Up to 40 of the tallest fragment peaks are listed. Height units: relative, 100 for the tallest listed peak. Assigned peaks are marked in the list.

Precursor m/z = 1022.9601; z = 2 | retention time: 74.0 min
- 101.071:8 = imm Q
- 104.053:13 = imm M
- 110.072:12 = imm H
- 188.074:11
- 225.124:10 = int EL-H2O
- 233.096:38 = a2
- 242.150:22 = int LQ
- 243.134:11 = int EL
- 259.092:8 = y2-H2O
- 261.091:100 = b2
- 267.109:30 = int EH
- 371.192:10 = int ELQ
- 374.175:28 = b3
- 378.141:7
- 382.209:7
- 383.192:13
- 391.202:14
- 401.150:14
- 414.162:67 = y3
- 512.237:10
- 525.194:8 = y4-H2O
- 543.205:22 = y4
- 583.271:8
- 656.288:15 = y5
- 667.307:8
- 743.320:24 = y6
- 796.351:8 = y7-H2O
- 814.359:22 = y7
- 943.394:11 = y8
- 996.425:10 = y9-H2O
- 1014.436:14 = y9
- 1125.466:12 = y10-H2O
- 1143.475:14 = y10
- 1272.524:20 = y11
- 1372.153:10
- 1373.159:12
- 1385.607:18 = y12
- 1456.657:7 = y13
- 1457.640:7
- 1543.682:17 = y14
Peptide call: MELQSALEEAEASLEHEE 0.99
Molecular formula: C84H133N21O36S
Theoretical neutral mass: 2043.8943 Da
Precursor mass error: +5.6 ppm
Share of listed intensity explained: 83%
Backbone bonds with an ion: 14 of 17
Protein match: Myosin-7 (MYH7, P12883)
Protein positions: 1538-1555
Organism: Homo sapiens
Neutral mass: 2043.906 Da
Stretches of unproven order: M1-E2, H16-E18

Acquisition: Sample source (organism): Homo sapiens. Sample conditions: clinical group: histologically normal; time: adult; material: heart; extract: basic reversed-phase peptide fractionation; method: basic reversed-phase fractionation, LTQ Orbitrap Velos; fraction: 10. The fragments were produced by HCD.